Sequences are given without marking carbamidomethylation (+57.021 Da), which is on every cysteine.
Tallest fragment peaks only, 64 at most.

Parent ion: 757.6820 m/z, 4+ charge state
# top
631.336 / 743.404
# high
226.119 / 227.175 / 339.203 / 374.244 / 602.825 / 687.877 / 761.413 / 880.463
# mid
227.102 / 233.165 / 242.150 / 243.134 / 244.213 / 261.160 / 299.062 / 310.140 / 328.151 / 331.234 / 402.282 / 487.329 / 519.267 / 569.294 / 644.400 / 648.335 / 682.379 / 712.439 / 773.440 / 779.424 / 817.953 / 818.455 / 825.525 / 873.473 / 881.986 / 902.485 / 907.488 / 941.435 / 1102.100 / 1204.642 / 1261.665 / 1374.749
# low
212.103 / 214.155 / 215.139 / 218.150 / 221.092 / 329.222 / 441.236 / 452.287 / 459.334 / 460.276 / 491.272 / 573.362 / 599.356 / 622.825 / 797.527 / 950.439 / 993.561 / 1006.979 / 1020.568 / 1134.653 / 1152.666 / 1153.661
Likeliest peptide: ILFLPQLPETLQIFLGPNLHPEDVKR (prob. 0.99)
Precursor error: +1.0 ppm | Backbone bonds with an ion: 15 of 25 | Species: Entamoeba histolytica | Precursor neutral mass: 3026.699 Da
Peak labels:
- y6, 743.404
- y11^2, 631.336
- y13^2, 761.413
- int PQ, 226.119
- b3, 374.244
- b2, 227.175
- y12^2, 687.877
- y10^2, 602.825
- int LPQ, 339.203
- y7, 880.463
- y11, 1261.665
- y14^2 isotope, 818.455
- b7, 825.525
- int LF-CO, 233.165
- y14^2, 817.953
- int PETLQ, 569.294
- y19^2, 1102.100
- int LF, 261.160
- int QL, 242.150
- b6, 712.439
- y3, 402.282
- y10, 1204.642
- y15-NH3^2, 873.473
- int PET, 328.151
- int PETLQI, 682.379
- b4, 487.329
- int PET-H2O, 310.140
- int PE, 227.102
- y12, 1374.749
- y15^2, 881.986
- int QL-CO, 214.155
- int TL, 215.139
- int LPET, 441.236
- int PN, 212.103
- b10-H2O, 1134.653
- a7, 797.527
- int LPQL, 452.287
- y11-NH3^2, 622.825
- b10 isotope, 1153.661
- b10, 1152.666
- a4, 459.334
Probable co-eluting peptide: DKDQFFEM(ox)LNNRPFTLIEEALEIAK, 4+, precursor 757.63. Ions: y2 218.150, y3 331.234, y4 460.276, y5 573.362, y6 644.400, y7 773.440, y8 902.485

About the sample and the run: Taxonomy: Entamoeba histolytica HM-1:IMSS. Conditions of this sample: strain: HM-1:IMSS; material: trophozoites; genotype: empty vector (pEhEx-HA mock); treatment: DSP crosslinking; medium: BIS medium; extract: anti-HA co-immunoprecipitation eluate. The proteins underwent trypsin digestion. Instrument = Orbitrap Fusion Lumos.